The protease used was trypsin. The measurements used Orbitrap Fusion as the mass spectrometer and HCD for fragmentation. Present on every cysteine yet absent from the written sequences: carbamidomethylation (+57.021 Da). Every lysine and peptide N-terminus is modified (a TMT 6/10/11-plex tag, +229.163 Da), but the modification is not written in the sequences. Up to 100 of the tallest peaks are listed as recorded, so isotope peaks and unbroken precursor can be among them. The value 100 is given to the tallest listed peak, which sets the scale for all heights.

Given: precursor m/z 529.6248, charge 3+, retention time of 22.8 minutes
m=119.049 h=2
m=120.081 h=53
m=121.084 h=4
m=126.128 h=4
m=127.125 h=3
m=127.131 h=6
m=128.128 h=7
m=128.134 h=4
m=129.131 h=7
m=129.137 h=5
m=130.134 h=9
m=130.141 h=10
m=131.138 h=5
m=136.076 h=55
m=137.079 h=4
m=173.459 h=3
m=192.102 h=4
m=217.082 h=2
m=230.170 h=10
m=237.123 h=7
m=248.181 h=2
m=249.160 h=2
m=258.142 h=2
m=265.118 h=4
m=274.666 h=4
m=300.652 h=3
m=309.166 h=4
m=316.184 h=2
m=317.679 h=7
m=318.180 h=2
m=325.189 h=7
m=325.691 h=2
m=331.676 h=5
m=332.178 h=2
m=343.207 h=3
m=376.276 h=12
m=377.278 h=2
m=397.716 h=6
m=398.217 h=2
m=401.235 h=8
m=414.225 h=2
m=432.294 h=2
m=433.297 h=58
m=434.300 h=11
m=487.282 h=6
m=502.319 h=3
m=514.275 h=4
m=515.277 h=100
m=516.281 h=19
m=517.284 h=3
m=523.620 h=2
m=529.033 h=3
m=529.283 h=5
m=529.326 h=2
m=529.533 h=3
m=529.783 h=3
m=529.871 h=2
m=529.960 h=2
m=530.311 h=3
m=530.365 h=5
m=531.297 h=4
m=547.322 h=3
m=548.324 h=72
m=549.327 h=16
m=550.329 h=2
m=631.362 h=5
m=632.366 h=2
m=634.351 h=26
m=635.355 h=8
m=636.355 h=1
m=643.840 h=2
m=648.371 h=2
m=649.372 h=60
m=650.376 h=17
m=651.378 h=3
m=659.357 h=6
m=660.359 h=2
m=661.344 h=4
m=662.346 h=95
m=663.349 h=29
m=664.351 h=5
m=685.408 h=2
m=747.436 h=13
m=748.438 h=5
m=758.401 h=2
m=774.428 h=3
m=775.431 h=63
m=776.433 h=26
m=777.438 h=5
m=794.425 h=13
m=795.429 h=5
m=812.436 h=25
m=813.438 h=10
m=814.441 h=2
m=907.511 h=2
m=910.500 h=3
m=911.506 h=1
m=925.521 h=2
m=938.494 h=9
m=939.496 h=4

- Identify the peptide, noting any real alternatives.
  1) HLQDASGTDGK (prob. 95%)

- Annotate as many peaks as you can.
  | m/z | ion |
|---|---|
| 376.276 | y(1) |
| 433.297 | y(2) |
| 548.324 | y(3) |
| 274.666 | y(3)^2 |
| 649.372 | y(4) |
| 325.189 | y(4)^2 |
| 938.494 | b(7) |
| 530.311 | y(3)-H2O |
| 531.297 | y(3)-NH3 |
| 631.362 | y(4)-H2O |
| 316.184 | y(4)-H2O^2 |
| 910.500 | a(7) |
| 523.620 | parent-H2O^3 |
| 230.170 | cleaved tag |
| 126.128 | reporter |
| 127.125 | reporter |
| 127.131 | reporter |
| 128.128 | reporter |
| 128.134 | reporter |
| 129.131 | reporter |
| 129.137 | reporter |
| 130.134 | reporter |
| 130.141 | reporter |
| 131.138 | reporter |
| 325.691 | y(4)^2 iso1 |
| 377.278 | y(1) iso1 |
| 434.300 | y(2) iso1 |
| 549.327 | y(3) iso1 |
| 550.329 | y(3) iso2 |
| 632.366 | y(4)-H2O iso1 |
| 650.376 | y(4) iso1 |
| 651.378 | y(4) iso2 |
| 911.506 | a(7) iso1 |
| 939.496 | b(7) iso1 |

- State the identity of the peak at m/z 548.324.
  m/z 548.324, ion y(3), the last 3 residues (DGK), charge 1+.

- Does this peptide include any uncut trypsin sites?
  No site was missed.